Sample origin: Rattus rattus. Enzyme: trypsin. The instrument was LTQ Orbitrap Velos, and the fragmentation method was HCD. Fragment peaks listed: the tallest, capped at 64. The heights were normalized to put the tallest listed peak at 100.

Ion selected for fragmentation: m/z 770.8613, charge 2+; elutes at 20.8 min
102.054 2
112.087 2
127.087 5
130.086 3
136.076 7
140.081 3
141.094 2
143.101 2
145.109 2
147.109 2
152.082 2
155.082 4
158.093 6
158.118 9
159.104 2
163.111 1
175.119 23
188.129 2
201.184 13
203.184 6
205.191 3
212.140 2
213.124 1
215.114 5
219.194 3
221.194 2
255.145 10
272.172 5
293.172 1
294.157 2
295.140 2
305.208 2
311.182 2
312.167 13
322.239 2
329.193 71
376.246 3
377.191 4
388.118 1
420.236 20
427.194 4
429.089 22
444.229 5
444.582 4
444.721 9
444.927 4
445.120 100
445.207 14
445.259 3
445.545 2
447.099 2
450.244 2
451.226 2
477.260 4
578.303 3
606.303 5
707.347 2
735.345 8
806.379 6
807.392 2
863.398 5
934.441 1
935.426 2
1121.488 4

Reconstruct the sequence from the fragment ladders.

Precursor: m/z 770.8613; charge: 2+; neutral mass: 1539.708 Da.

The y series is read from the C-terminus and starts from water plus a proton (19.018):
y1 175.119: +156.101 = R
y2 272.172: +97.053 = P
y3 329.193: +57.021 = G
y? 935.426: +606.233 = a gap, not read here
y? 1121.488: +186.062 = a gap consistent with W, or A + D, or E + G
Delta (MH+ - last y): 419.23 = D with the terminal +304.21

b series, read from the N-terminus, starting from a proton (1.007):
b1 420.236: +419.229 = D with the terminal +304.21
b2 477.260: +57.024 = G
b3 606.303: +129.043 = E
b4 735.345: +129.042 = E
b5 806.379: +71.034 = A
b6 863.398: +57.019 = G
b7 934.441: +71.043 = A

b 934.441 plus y 329.193 differs from the neutral mass plus two protons by 278.09 = a gap consistent with D + Y, or M + M(+15.99)

Reading, N- to C-terminus: [+304.2054]-DGEEAGA<278.09>GPR (unresolved stretches are given as masses).

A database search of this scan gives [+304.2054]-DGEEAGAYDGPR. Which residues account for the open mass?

The gap of 278.09 is YD, calculated 278.090.
The peptide's calculated mass is 1539.711 Da.

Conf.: confident
Ion assignments: 102.05 [imm. E]; 112.09 [imm. R-NH3]; 127.09 [internal-GP-CO]; 136.08 [imm. Y]; 155.08 [internal-GP]; 158.09 [y1-NH3]; 175.12 [y1]; 255.15 [y2-NH3]; 272.17 [y2]; 305.21 [intact tag]; 311.18 [y3-H2O]; 312.17 [y3-NH3]; 329.19 [y3]; 420.24 [b1]; 427.19 [y4-NH3]; 477.26 [b2]; 578.30 [a3]; 606.30 [b3]; 707.35 [a4]; 735.35 [b4]; 806.38 [b5]; 807.39 [b5 isotope]; 863.40 [b6]; 934.44 [b7]; 935.43 [y9]; 1121.49 [y11]